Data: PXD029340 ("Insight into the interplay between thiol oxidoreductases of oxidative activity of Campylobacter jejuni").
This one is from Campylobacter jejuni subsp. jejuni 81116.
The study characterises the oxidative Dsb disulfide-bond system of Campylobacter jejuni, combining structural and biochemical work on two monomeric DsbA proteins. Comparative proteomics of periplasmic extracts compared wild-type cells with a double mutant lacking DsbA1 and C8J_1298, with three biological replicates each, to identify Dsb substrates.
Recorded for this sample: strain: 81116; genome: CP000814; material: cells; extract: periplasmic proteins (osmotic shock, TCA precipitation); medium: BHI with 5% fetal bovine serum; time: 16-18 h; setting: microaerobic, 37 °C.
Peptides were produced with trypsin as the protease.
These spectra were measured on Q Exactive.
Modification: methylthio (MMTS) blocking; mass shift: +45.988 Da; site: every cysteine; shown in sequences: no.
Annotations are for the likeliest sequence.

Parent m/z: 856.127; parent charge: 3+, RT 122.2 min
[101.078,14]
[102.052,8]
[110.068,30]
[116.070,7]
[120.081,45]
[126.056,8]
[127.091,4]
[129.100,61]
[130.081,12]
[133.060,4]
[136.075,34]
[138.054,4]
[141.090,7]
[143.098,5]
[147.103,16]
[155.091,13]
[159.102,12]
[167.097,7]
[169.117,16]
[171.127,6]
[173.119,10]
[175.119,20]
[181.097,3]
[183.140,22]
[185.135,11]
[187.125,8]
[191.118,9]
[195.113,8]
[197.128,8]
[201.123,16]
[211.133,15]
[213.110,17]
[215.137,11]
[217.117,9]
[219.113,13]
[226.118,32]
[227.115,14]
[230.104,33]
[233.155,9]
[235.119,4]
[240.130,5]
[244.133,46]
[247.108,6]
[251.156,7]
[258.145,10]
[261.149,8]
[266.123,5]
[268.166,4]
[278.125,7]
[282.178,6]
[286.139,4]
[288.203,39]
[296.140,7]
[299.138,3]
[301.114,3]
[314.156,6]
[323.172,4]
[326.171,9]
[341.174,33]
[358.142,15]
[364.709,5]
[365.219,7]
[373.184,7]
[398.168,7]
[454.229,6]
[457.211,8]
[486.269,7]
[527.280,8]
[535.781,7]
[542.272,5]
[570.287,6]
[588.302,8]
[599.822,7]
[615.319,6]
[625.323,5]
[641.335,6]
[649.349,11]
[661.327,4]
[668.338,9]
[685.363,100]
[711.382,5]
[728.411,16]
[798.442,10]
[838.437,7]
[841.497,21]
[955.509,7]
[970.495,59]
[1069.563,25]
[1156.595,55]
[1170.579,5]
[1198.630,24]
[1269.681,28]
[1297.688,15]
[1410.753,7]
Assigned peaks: y1 +R (175.119) | y2 +L (288.203) | y5 +AND (588.302) | y6 +P (685.363) | y7 +L (798.442) | y9 +DG (970.495) | y10 +V (1069.563) | y11 +S (1156.595) | y12 +I (1269.681) | b5 (615.319) | b6 +L (728.411) | b6^2+ (364.709) | b7 +I (841.497) | b9^2+ +ND (535.781) | b10 +Q (1198.630) | b10^2+ (599.822) | b11 +V (1297.688) | b11^2+ (649.349) | b12 +I (1410.753) | y6-NH3 (668.338) | y8-NH3 (838.437) | y11-NH3^2+ (570.287) | b2-NH3 (226.118) | b3-NH3 (323.172) | b6-NH3 (711.382) | b9-NH3^2+ (527.280) | IS internal (201.123) | GLP internal (268.166) | DGL internal (286.139) | AND internal (301.114) | PQF internal (373.184) | PAND internal (398.168) | PQFL internal (486.269) | imm(F) (120.081)
Ranking:
* KNPQFLINDQVISVDGLPANDLR - 99%
Molecular formula: C113H184N32O36
Bond coverage: 14 of 22
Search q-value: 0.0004
Observed mass: 2565.359 Da